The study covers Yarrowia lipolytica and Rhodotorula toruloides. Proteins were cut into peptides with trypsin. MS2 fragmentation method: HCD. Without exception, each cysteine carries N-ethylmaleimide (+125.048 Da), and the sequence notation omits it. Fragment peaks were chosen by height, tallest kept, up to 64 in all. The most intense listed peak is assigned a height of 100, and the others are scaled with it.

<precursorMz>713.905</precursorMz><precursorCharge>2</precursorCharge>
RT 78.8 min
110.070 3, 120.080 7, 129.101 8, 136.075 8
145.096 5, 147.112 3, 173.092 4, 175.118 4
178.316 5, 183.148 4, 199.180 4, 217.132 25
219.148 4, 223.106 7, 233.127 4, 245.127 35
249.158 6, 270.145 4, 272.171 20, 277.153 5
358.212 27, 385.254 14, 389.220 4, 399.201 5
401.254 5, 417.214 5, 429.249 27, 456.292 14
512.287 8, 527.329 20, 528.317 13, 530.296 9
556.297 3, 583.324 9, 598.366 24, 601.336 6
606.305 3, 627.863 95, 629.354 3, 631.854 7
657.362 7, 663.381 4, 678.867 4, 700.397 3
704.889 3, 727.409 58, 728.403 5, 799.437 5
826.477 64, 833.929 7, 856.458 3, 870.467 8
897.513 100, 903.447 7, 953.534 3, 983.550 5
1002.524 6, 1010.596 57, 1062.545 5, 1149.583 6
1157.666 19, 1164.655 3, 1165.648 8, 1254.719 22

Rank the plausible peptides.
{"TAPFLAVEAAALPR": "99%"}

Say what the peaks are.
[(120.080, "immonium F"), (145.096, "a2"), (173.092, "b2"), (175.118, "y1"), (217.132, "int. PF-CO"), (245.127, "int. PF"), (270.145, "b3"), (272.171, "y2"), (358.212, "int. PFL"), (385.254, "y3"), (389.220, "a4"), (399.201, "b4-H2O"), (417.214, "b4"), (429.249, "int. APFL"), (456.292, "y4"), (512.287, "b5-H2O"), (527.329, "y5"), (528.317, "int. PFLAV"), (530.296, "b5"), (583.324, "b6-H2O"), (598.366, "y6"), (601.336, "b6"), (627.863, "y12²⁺"), (657.362, "int. PFLAVE"), (663.381, "y13²⁺"), (700.397, "b7"), (727.409, "y7"), (826.477, "y8"), (897.513, "y9"), (1010.596, "y10"), (1157.666, "y11"), (1254.719, "y12")]

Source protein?
Diphthine--ammonia ligase (RHTO0S_19e01838g, A0A061BH33, Rhodotorula toruloides), residues 599 to 612; number of other genes with the same peptide: 2.